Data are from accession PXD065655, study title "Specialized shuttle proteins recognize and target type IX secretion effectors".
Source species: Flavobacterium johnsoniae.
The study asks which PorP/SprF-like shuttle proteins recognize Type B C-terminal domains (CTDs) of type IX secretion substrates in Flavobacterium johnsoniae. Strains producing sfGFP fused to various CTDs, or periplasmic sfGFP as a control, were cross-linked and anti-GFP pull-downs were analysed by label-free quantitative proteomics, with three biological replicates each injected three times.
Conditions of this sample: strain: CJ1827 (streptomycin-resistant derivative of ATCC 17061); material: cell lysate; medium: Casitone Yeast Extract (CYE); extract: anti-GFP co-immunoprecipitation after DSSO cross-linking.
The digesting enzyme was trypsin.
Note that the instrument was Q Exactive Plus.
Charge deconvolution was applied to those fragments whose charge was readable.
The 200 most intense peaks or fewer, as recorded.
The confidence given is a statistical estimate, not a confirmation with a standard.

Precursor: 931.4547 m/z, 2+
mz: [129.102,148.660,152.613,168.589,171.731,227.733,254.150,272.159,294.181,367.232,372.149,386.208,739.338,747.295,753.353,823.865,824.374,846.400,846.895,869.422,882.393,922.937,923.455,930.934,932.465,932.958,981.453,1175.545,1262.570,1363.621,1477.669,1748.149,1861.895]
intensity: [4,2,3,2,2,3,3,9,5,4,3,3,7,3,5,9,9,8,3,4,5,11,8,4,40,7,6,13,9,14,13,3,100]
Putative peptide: GITINTSH[Carbamidomethyl]VEYETANR
Estimated probability: 0.90
Calculated mass: 1860.8966 Da; Mass error: -0.9 ppm; Explained intensity: 65%; From protein: Elongation factor Tu (tuf, A5FIJ9)
Labelled peaks:
753.35 y6
882.39 y7
981.45 y8
1175.55 y9
1262.57 y10
1363.62 y11
1477.67 y12
739.34 y12++
846.40 y14++
272.16 b3
254.15 b3-H2O
367.23 b4-H2O
922.94 parent-NH3++
1861.90 parent
846.90 y14++ isotope